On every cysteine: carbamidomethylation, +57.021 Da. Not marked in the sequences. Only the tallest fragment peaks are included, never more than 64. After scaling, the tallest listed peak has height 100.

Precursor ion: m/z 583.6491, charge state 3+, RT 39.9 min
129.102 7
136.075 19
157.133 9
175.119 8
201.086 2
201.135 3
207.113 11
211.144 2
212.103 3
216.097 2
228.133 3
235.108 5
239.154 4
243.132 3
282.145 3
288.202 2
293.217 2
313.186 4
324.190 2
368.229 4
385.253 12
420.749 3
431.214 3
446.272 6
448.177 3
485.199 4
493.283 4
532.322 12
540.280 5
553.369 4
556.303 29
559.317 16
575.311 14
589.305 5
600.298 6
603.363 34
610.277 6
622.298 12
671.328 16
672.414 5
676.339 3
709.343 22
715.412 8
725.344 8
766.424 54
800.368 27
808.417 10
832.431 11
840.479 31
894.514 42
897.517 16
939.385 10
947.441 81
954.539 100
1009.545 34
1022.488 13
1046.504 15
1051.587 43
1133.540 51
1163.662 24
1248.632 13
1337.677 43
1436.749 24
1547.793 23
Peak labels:
  175.12 y(1)
  288.20 y(2)
  385.25 y(3)
  532.32 y(4)
  603.36 y(5)
  766.42 y(6)
  894.51 y(7)
  1009.55 y(8)
  1337.68 y(11)
  1436.75 y(12)
  313.19 b(3)
  368.23 y(3)-NH3
  1248.63 y(10)-H2O
  1547.79 y(13)-NH3
  600.30 b(11)-H2O^2+
  157.13 a(2)
  136.08 imm. Y
Peptide call: ALQVAEQDKYAFPLR
Estimated confidence: firm, 99%
Modifications: none; Formula: C80H125N21O23; Precursor mass error: -0.1 ppm; Intensity explained: 34%; Order not shown by the fragments: A1-Q3, A5-Q7

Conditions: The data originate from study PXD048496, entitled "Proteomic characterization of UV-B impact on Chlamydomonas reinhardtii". The biological source of the sample is Chlamydomonas reinhardtii. Recorded for this sample: material: cells, membrane-enriched pellet; treatment: UV-B; time: 16 h; medium: High Salt Medium. The enzyme used for digestion was trypsin. The instrument in this experiment was Q Exactive HF.